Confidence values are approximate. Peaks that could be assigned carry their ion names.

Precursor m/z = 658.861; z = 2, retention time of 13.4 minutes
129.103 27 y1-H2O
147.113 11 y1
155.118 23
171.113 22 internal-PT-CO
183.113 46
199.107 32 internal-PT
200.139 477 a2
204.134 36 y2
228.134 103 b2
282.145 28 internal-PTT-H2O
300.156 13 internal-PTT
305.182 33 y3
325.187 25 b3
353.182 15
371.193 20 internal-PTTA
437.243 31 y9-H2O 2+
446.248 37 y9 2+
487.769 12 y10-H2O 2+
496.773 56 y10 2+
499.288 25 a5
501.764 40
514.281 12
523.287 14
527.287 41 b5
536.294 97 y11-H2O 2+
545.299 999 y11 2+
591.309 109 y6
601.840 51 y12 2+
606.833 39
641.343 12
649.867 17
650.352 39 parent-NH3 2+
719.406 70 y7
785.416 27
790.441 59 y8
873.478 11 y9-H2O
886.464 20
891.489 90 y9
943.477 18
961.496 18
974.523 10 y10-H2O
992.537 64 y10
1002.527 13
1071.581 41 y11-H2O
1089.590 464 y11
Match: NLPTTAKGTQTGK
Certainty: 0.99
Modified residues: none
Formula: C55H97N17O20
Calculated monoisotopic mass: 1315.7096 Da
Explained intensity: 91%
Backbone bonds with an ion: 10 of 12
Neutral mass: 1315.707 Da

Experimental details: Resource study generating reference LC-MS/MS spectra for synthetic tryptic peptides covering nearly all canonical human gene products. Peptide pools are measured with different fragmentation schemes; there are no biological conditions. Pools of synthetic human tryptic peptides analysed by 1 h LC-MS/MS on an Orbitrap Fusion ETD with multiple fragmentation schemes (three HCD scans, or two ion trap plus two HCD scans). Recorded for this sample: run type: standard. Ion dissociation was performed by HCD. Sample: chemically synthesised peptides.